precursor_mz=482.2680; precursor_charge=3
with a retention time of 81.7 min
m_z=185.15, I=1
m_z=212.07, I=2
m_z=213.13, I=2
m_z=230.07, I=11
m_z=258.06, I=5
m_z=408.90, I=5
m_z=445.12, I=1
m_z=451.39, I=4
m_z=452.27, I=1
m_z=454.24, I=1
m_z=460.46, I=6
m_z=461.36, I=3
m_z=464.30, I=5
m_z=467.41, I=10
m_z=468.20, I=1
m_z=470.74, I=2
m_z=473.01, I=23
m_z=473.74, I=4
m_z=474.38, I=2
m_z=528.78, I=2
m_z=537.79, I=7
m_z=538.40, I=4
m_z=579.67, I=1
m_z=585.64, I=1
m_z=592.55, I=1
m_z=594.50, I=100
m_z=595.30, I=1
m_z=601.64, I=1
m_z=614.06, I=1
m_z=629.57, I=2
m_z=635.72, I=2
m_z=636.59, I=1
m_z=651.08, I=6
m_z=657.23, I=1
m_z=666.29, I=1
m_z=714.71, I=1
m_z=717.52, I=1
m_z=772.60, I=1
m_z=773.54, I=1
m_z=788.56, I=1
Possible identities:
  (cam)-SLLEEDKIELAK (80%)
Precursor neutral mass: 1443.782 Da
Fragment ions: [(258.06, "b2"), (408.90, "y7²⁺"), (460.46, "y4"), (464.30, "y8-H2O²⁺"), (473.01, "y8²⁺"), (537.79, "y9²⁺"), (594.50, "y10²⁺"), (651.08, "y11²⁺")]

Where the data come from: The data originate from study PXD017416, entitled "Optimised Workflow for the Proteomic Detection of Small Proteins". The material is from Bacillus subtilis subsp. subtilis str. 168. Recorded for this sample: strain: 168 trp+; material: cells; extract: Lys-C digest; method: LTQ Orbitrap Elite, CID. Fragmented by CID. Fragment tolerance: 0.5 m/z.